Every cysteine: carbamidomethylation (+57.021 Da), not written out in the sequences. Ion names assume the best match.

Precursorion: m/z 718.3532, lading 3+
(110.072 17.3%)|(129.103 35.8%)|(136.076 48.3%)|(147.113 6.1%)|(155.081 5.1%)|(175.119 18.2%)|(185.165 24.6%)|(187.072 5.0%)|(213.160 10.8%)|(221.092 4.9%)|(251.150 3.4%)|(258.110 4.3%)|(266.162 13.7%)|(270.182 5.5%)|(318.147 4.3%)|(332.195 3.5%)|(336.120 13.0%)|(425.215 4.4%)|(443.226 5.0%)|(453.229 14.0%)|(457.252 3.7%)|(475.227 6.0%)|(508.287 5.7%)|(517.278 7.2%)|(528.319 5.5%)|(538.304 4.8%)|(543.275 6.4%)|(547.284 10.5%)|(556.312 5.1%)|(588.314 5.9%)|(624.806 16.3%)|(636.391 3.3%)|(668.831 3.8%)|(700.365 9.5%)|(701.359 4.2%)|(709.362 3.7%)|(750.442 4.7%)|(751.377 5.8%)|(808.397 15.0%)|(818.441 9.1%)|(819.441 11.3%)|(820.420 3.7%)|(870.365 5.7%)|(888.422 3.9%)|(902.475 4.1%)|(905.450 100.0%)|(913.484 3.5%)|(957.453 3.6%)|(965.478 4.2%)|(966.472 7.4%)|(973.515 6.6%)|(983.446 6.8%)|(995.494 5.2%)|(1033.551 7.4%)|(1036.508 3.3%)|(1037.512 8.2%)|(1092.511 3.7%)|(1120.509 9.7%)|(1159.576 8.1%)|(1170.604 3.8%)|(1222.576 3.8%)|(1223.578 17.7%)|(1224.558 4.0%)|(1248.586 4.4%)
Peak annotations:
mz,ion
175.119,y1 +R
475.227,y4 +AND
588.314,y5 +L
751.377,y6 +Y
808.397,y7 +G
905.450,y8 +P
453.229,y8 2+
1033.551,y9 +K
517.278,y9 2+
1170.604,y10 +H
995.494,y17 2+
221.092,b2 +YG
336.120,b3 +D
870.365,b7
983.446,b8 +I
1120.509,b9 +H
624.806,b10 2+ +K
888.422,y8-NH3
1092.511,a9
155.081,int. PG
251.150,int. IH
266.162,int. HK
318.147,int. PGY
508.287,int. KEIH
110.072,H immonium
136.076,Y immonium
Ranking:
- YGDYNKEIHKPGYLANDR (0.99)
Modifications: none
Elemental formula: C96H141N27O30
Calculated monoisotopic mass: 2152.0338 Da
Intensity explained: 56%
Bonds covered: 12 of 17
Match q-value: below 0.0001
Organism: Homo sapiens
Neutral mass: 2152.038 Da

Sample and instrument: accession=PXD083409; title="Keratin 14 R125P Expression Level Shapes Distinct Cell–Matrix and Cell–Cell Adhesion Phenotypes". Source species: Homo sapiens. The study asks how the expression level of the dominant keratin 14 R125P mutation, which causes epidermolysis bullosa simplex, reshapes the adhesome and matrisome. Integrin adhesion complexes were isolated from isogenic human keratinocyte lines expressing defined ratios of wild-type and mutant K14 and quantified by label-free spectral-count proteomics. Experimental condition: material: integrin adhesion complexes from keratinocytes; time: 72 h culture; extract: DTBP-crosslinked integrin adhesion complex isolation, in-gel trypsin digestion. Enzyme used for proteolysis: trypsin. MS instrument: Q Exactive HF.